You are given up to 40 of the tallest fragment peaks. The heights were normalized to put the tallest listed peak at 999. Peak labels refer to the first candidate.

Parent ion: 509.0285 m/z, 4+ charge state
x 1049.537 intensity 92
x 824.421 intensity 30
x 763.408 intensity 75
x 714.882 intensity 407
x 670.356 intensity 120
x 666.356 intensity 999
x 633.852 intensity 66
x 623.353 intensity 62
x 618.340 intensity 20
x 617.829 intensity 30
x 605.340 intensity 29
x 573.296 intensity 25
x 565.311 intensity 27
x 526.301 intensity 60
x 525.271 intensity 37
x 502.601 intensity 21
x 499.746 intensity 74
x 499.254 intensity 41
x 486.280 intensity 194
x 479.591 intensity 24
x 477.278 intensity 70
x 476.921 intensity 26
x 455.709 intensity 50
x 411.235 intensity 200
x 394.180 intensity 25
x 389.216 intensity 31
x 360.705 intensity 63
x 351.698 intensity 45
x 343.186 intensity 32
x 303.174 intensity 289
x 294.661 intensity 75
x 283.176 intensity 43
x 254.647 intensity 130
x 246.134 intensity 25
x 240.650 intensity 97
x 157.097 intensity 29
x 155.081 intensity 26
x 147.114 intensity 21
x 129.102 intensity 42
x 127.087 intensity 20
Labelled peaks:
mz,ion
666.356,y14^2
714.882,y15^2
303.174,b6^2
411.235,b4
254.647,b5^2
670.356,y7
1049.537,y11
294.661,b6-NH3^2
763.408,y16^2
477.278,internal PPPGK
633.852,b13^2
351.698,b7^2
283.176,internal PGK
129.102,y1-H2O
525.271,y11^2
343.186,b7-NH3^2
389.216,internal PPPP
617.829,y13^2
824.421,y9
605.340,b6
565.311,internal PGKPQG
476.921,y15^3
155.081,internal GP
573.296,y6
246.134,b5-NH3^2
147.114,y1
127.087,internal GP-CO
Best candidate: KPQGPPPPGKPQGPPPQGGSK, very high, 99%
Mass error: -0.3 ppm
Cleavages seen: 11 of 20
Protein match: Basic salivary proline-rich protein 2 (PRB2, P02812)
Protein's organism: Homo sapiens
Measured neutral mass: 2032.085 Da
Order not shown by the fragments: K1-G4, G9-K10, P11-Q12, P16-S20

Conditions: The sample material stems from Homo sapiens. Fragmentation was carried out by HCD.